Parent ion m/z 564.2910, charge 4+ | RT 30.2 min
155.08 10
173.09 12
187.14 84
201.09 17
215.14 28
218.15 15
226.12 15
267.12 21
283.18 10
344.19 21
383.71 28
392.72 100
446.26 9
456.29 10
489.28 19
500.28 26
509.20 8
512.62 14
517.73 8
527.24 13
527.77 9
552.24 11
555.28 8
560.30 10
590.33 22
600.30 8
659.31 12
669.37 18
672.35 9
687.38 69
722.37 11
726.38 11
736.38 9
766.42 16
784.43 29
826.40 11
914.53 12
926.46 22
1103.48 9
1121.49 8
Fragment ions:
y_5: 489.28
y_6 +T: 590.33
y_7 +P: 687.38
y_7^2: 344.19
y_8 +P: 784.43
y_8^2: 392.72
b_2 +TL: 215.14
y_7-H2O: 669.37
y_8-H2O: 766.42
y_8-H2O^2: 383.71
b_6-H2O: 555.28
b_8-NH3: 826.40
a_2: 187.14
EA-CO internal: 173.09
EA internal: 201.09
Matches:
1. TLSSPSNRPSGEASVPPTSAVGR: 0.60
Precursor neutral mass: 2253.135 Da

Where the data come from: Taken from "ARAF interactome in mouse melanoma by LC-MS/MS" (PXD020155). Sample species: Mus musculus. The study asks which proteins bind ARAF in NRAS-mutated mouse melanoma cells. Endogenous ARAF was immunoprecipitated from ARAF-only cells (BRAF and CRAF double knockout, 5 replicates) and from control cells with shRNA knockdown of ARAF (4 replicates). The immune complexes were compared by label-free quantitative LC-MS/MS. The sample: strain: NRAS-mutated mouse melanoma cells; material: cultured melanoma cells; medium: HAM F-12 with 10% fetal bovine serum; extract: anti-ARAF immunoprecipitation, on-bead tryptic digest. Digestion was done with trypsin. Instrument and fragmentation method: Q Exactive HF-X, HCD.